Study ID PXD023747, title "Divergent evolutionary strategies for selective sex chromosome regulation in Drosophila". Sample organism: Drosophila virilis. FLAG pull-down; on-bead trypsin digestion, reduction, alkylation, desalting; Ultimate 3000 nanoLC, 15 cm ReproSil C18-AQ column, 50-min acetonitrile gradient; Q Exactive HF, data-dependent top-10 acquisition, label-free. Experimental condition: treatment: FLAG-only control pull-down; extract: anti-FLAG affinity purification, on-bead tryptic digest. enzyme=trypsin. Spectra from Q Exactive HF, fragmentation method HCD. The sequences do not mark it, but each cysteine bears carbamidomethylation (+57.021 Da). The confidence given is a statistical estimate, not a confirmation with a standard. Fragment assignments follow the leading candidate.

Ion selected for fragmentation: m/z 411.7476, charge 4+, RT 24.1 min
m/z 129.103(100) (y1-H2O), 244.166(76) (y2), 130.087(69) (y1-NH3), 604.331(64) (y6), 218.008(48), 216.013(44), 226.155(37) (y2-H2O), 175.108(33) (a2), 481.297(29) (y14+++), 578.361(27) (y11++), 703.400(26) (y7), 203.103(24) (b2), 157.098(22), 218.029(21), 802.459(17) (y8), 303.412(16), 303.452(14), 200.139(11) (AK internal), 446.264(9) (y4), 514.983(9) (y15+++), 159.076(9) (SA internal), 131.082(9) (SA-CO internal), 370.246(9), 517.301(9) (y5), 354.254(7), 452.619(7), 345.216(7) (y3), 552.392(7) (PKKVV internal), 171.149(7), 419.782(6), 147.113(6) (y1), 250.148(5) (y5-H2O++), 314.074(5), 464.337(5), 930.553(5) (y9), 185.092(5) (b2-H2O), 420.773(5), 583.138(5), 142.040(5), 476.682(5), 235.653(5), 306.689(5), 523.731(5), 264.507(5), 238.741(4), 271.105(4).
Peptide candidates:
1. TTSAKPKKVVSATTPK (confidence 0.99)
Chemical formula: C72H130N20O23
Precursor error: -0.3 ppm
Bonds covered: 12 of 15
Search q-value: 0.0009
Observed mass: 1642.961 Da